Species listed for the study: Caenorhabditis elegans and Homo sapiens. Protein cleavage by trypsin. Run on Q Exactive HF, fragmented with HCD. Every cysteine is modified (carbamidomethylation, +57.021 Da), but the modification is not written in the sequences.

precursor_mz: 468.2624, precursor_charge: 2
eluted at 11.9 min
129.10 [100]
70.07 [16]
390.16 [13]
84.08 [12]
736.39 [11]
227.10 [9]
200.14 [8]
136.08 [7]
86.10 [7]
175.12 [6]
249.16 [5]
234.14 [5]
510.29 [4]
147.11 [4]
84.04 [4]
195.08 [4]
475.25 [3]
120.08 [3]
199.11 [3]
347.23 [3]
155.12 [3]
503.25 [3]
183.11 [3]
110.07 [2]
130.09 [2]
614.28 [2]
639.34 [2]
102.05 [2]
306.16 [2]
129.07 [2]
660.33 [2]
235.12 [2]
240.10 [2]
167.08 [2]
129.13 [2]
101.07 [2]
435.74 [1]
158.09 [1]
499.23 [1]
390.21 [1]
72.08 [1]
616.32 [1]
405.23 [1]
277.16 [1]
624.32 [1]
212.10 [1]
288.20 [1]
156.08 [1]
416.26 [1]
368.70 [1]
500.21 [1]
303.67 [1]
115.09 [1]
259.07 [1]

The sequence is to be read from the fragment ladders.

The precursor's neutral mass is 934.510 Da, given m/z 468.2624 and charge 2+.

Series: y; read from: C-terminus; start: water plus a proton (19.018):
y1 147.11: +128.09 = K
y2 234.14: +87.03 = S
y3 347.23: +113.09 = L/I
y4 510.29: +163.06 = Y
y5 639.34: +129.05 = E
y6 736.39: +97.05 = P
Delta mass, final y ion to intact peptide (MH+): 199.13 = maybe A + K; order not shown

Combined: <gap 199.13>PEYLSK. These steps give only the mass of each gap. Each L may be isoleucine.

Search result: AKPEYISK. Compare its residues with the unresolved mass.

AK accounts for the 199.13 gap (calc. 199.132).
Peptide mass: 934.512 Da (calculated).

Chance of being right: 0.99
Explained peaks: 70.07: immonium P, 84.04: immonium E-H2O, 84.08: immonium K-NH3, 86.10: immonium L/I, 102.05: immonium E, 129.10: y1-H2O, 130.09: y1-NH3, 136.08: immonium Y, 147.11: y1, 183.11: b2-NH3, 200.14: b2, 234.14: y2, 347.23: y3, 368.70: y6++, 390.16: internal-PEY, 503.25: internal-PEYI, 510.29: y4, 639.34: y5, 736.39: y6